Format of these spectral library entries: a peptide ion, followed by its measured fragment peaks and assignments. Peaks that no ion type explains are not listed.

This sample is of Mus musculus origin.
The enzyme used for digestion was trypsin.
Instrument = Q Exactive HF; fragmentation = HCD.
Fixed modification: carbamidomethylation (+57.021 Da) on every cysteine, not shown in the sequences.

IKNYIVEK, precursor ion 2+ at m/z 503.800
moz:72.081 y:57 annotation:imm V
moz:84.045 y:34 annotation:imm E-H2O
moz:84.081 y:312 annotation:imm K-NH3
moz:86.097 y:561 annotation:imm L/I
moz:102.055 y:30 annotation:imm E
moz:129.102 y:1000 annotation:y1-H2O
moz:130.087 y:81 annotation:y1-NH3
moz:136.076 y:31 annotation:imm Y
moz:147.113 y:157 annotation:y1
moz:242.185 y:58 annotation:b2
moz:258.145 y:60 annotation:y2-H2O
moz:276.155 y:72 annotation:y2
moz:375.225 y:87 annotation:y3
moz:391.198 y:108 annotation:int NYI
moz:447.259 y:141 annotation:y7 2+
moz:488.310 y:44 annotation:y4
moz:490.266 y:29 annotation:int NYIV
moz:651.372 y:48 annotation:y5
moz:765.414 y:213 annotation:y6
ID confidence: near certain

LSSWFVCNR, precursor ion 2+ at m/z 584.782
moz:86.097 y:496 annotation:imm L/I
moz:120.081 y:73 annotation:imm F
moz:159.092 y:329 annotation:imm W
moz:173.129 y:222 annotation:a2
moz:175.119 y:86 annotation:y1
moz:183.112 y:117 annotation:b2-H2O
moz:201.123 y:125 annotation:b2
moz:246.124 y:228 annotation:int SW-CO
moz:256.108 y:35 annotation:int SW-H2O
moz:270.145 y:128 annotation:b3-H2O
moz:274.119 y:198 annotation:int SW
moz:288.155 y:27 annotation:b3
moz:289.162 y:74 annotation:y2
moz:306.161 y:37 annotation:int WF-CO
moz:334.154 y:29 annotation:int WF
moz:343.141 y:50 annotation:int SSW-H2O
moz:361.150 y:26 annotation:int SSW
moz:421.186 y:33 annotation:int SWF
moz:432.165 y:53 annotation:y3-NH3
moz:432.696 y:52 annotation:y6-NH3 2+
moz:449.192 y:309 annotation:y3
moz:456.226 y:25 annotation:b4-H2O
moz:475.719 y:22 annotation:y7-H2O 2+
moz:531.236 y:32 annotation:y4-NH3
moz:548.261 y:570 annotation:y4
moz:678.305 y:31 annotation:y5-NH3
moz:695.329 y:1000 annotation:y5
moz:881.409 y:244 annotation:y6
moz:968.440 y:312 annotation:y7
moz:1037.458 y:24 annotation:y8-H2O
moz:1055.475 y:176 annotation:y8
ID confidence: near certain